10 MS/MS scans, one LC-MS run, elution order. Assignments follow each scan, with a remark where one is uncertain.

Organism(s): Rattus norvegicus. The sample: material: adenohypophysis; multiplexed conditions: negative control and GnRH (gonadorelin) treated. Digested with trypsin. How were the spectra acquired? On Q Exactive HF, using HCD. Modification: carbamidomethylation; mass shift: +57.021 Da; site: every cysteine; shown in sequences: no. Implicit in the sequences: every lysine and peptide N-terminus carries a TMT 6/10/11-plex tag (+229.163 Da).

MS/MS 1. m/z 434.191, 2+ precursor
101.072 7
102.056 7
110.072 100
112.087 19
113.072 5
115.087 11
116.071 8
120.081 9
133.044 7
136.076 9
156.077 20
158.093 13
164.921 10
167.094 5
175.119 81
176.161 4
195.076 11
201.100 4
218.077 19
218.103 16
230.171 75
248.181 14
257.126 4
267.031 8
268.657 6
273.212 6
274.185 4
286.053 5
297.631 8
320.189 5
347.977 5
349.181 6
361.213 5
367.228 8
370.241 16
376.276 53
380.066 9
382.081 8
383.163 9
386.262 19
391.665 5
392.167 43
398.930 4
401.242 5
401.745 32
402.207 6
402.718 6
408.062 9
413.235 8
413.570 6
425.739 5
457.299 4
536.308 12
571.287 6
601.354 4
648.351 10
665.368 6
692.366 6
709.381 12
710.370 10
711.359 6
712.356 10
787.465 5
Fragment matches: no assignments
Interpretation: no reliable match
Neutral mass: 866.367 Da

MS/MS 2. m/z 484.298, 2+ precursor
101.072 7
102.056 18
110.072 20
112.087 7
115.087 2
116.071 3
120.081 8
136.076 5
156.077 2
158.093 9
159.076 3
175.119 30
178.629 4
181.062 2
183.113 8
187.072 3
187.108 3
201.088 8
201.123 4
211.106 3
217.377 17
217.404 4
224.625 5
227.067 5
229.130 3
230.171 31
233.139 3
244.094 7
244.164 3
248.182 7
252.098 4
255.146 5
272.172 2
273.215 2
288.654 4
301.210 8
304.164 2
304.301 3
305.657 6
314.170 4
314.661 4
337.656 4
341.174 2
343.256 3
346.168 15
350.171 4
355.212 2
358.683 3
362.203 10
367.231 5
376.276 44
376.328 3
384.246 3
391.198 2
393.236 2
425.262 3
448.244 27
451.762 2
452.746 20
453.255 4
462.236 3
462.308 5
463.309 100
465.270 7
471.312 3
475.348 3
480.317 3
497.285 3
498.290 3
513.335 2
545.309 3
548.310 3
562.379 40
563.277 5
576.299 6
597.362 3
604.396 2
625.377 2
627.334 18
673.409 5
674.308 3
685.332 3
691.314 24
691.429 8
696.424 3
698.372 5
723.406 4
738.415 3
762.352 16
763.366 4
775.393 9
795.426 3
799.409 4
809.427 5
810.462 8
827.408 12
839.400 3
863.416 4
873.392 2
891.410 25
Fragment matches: no assignments
Interpretation: unassigned
Neutral mass: 966.581 Da

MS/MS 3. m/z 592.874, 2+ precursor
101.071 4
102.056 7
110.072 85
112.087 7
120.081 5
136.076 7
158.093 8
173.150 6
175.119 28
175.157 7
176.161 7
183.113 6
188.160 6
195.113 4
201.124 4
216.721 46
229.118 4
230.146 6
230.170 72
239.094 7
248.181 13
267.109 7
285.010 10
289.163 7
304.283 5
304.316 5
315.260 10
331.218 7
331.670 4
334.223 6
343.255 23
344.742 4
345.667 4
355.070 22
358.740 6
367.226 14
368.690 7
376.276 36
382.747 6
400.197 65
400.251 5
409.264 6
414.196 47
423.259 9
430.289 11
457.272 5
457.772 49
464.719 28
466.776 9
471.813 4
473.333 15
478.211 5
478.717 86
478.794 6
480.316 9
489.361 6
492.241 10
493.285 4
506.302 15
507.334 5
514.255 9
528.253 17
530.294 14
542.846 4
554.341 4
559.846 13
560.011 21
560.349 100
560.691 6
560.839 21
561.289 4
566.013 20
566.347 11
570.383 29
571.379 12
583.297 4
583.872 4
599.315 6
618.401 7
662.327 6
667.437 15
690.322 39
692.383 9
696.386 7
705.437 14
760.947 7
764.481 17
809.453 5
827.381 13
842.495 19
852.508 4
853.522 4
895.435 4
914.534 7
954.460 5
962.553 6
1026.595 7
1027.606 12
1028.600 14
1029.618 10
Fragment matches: no assignments
Interpretation: unknown
Neutral mass: 1183.733 Da

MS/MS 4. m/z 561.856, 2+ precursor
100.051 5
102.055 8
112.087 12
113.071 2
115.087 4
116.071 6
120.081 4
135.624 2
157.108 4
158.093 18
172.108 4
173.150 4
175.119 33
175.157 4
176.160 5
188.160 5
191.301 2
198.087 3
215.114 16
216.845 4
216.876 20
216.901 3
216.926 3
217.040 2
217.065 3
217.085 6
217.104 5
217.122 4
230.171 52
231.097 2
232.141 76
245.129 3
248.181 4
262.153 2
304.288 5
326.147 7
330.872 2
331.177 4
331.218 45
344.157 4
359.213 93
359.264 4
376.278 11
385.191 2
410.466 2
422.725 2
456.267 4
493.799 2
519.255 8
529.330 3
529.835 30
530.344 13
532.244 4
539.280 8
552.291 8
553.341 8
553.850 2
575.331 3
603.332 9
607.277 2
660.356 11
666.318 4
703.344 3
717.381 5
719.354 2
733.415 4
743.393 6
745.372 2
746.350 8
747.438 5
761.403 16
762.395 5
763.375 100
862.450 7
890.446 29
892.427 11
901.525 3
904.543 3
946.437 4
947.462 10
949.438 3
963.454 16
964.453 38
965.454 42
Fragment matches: no assignments
Interpretation: no confident match
Neutral mass: 1121.697 Da
Part of the spectrum fits: EPFGTEGR [z=2] - y1 (175.119), y2 (232.141), b2 (456.267), y5 (519.255), b3 (603.332), b4 (660.356), y6 (666.318), b5 (761.403), y7 (763.375), b6 (890.446), b7 (947.462)

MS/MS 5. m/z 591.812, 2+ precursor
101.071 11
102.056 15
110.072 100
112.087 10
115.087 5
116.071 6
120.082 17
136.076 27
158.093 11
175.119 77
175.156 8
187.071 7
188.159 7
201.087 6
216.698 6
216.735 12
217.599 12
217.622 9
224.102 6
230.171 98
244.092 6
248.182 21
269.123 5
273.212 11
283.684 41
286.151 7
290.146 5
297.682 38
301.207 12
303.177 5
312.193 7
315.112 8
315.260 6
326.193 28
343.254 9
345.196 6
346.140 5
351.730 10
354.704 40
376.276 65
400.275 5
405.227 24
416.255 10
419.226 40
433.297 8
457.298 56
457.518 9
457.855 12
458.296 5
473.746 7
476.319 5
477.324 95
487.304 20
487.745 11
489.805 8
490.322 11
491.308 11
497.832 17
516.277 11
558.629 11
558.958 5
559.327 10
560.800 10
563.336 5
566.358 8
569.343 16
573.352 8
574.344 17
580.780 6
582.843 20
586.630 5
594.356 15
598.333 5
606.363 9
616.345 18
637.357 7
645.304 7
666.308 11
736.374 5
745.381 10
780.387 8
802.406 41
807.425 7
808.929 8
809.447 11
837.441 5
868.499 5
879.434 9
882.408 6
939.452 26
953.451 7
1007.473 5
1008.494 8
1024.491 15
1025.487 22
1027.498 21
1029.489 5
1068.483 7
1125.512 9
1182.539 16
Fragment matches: no assignments
Interpretation: no confident match
Neutral mass: 1181.609 Da

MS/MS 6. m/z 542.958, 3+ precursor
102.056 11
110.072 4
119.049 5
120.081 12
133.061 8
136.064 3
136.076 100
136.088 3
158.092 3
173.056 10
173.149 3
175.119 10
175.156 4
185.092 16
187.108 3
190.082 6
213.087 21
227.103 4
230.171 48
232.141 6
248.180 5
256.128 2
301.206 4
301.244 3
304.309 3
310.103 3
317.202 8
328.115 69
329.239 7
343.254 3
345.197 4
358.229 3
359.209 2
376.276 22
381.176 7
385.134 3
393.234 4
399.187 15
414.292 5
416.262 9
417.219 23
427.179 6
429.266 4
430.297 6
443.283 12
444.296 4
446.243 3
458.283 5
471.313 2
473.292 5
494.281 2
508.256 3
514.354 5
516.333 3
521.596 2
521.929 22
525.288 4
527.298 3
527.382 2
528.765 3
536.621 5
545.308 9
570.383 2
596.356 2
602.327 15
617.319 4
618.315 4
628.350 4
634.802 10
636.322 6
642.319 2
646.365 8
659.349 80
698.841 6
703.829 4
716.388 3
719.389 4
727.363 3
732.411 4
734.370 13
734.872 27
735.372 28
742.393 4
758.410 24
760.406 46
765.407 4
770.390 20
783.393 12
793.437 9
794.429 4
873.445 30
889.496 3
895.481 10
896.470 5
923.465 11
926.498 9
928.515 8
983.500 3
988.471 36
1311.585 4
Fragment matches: no assignments
Interpretation: no reliable match
Neutral mass: 1625.852 Da

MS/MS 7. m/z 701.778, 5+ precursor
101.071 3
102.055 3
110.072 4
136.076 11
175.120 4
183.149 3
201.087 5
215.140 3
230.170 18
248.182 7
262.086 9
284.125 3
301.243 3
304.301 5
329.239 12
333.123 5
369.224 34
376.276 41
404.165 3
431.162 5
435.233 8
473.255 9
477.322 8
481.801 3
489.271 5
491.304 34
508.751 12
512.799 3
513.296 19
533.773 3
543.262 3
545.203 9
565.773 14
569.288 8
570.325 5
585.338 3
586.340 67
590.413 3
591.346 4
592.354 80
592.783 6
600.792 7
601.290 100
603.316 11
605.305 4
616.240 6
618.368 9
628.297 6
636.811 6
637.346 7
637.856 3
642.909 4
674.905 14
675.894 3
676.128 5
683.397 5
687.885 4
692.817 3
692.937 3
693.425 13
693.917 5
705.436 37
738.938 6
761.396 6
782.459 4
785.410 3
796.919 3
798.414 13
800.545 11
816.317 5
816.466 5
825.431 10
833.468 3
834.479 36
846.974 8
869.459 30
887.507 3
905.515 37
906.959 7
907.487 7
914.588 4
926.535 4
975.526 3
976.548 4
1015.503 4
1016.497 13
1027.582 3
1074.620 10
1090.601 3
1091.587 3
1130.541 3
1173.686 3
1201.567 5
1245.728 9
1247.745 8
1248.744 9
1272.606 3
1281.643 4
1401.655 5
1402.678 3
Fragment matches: no assignments
Interpretation: not identified
Neutral mass: 3503.854 Da
Part of the spectrum fits: VCNPIITK [z=2] - y1 (376.276), y2 (477.322), b2 (489.271), b3 (603.316), y5 (800.545), y6 (914.588), b6 (926.535), b7 (1027.582), y7 (1074.620)

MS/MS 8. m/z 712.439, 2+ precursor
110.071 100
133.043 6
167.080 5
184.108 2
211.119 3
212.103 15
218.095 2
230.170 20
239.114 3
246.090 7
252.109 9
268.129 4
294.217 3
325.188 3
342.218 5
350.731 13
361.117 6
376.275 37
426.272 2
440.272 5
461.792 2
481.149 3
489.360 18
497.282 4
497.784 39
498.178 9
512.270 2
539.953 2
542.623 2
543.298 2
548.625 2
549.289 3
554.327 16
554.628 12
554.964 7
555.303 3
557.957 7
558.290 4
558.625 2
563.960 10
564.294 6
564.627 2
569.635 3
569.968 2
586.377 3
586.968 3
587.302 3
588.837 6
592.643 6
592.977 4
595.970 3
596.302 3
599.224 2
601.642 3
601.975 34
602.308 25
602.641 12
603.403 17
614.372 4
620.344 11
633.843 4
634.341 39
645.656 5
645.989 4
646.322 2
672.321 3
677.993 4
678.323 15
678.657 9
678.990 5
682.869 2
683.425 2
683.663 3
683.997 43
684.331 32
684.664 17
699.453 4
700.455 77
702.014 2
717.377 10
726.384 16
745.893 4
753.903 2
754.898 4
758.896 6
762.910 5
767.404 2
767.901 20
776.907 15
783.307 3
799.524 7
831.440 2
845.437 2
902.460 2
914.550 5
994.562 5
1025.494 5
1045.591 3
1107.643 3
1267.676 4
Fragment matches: no assignments
Interpretation: no peptide assigned
Neutral mass: 1422.863 Da
Part of the spectrum fits: KYEDICPSTHNMDVPNIK [z=4] - y1 (376.275), y2 (489.360), y3 (603.403), y4 (700.455), y5 (799.524), y6 (914.550), b4 (994.562), y7 (1045.591), b5 (1107.643), b6 (1267.676)

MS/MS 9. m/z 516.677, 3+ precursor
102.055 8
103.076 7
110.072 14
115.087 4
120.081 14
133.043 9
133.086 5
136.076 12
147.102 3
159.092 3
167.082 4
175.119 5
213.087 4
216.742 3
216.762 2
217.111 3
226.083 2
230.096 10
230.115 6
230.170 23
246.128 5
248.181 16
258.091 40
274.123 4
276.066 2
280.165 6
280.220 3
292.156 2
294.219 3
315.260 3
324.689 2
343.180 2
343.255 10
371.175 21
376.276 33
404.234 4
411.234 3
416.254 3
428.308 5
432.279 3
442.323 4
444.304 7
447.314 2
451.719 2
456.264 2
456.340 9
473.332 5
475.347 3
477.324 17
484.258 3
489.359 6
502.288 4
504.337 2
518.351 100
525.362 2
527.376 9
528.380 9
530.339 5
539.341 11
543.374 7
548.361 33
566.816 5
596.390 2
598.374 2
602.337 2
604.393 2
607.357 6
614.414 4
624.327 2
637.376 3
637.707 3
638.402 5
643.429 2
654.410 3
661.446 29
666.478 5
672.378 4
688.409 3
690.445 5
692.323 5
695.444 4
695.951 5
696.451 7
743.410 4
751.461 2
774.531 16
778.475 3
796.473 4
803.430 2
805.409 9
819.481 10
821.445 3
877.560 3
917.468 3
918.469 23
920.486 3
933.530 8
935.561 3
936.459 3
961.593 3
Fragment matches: y1 +K (376.276), y2 +L (489.359), y3 +D (604.393), y4 +F (751.461), y6 +PI (961.593), b1^2 +K (294.219), b5^2 (530.339), b2-H2O (666.478), immonium F (120.081), cleaved tag (230.170)
Interpretation: KPIFDLK, probability 65%
Neutral mass: 1547.009 Da

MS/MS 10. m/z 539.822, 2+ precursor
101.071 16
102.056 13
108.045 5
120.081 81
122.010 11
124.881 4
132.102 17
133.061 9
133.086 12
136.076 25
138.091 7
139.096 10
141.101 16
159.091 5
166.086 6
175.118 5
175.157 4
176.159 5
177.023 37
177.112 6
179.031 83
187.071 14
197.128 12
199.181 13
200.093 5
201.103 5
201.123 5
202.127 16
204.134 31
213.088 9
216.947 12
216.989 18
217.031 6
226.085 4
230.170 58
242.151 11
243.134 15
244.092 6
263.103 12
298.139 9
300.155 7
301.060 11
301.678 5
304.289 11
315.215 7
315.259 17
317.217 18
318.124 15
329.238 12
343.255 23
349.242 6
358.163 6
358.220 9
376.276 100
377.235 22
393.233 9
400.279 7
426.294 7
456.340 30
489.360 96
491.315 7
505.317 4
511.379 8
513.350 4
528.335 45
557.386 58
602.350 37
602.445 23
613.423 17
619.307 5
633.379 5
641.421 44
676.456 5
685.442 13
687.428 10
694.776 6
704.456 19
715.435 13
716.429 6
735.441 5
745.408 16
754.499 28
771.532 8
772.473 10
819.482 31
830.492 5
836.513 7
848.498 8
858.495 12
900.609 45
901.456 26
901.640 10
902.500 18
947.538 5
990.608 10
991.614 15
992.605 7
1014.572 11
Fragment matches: no assignments
Interpretation: no reliable match
Neutral mass: 1077.629 Da